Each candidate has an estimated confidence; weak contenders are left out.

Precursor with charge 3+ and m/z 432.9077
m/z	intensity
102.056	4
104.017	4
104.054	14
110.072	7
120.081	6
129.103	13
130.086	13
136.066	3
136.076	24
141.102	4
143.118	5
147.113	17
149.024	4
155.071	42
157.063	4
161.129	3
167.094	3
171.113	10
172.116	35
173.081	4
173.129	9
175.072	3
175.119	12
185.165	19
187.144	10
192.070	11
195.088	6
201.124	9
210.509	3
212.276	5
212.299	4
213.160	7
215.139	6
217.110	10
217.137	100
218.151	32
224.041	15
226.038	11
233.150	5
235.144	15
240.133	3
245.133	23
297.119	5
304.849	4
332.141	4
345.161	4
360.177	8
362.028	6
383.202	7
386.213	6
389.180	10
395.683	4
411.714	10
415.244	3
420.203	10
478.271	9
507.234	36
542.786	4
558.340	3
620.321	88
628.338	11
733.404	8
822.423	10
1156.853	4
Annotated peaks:
immonium Y 136.076
a2 185.165
y1 175.119
y5 628.338
y7 822.423
y7^2 411.714
immonium H 110.072
y6^2 383.202
b2 213.160
y3 386.213
y9^2 542.786
immonium E 102.056
Likeliest peptide: IVYVGHELPNR
How sure: probable, 90%
Lower-ranked matches: -
Modifications: none; Error: +2.0 ppm; Explained intensity: 15%; Bonds covered: 6 of 10; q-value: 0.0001; Taxon: Bacillus subtilis; Observed mass: 1295.701 Da

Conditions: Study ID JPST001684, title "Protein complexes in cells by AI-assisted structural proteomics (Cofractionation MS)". organism=Bacillus subtilis subsp. subtilis str. 168. Peptides were produced with trypsin as the protease. MS instrument: Q Exactive.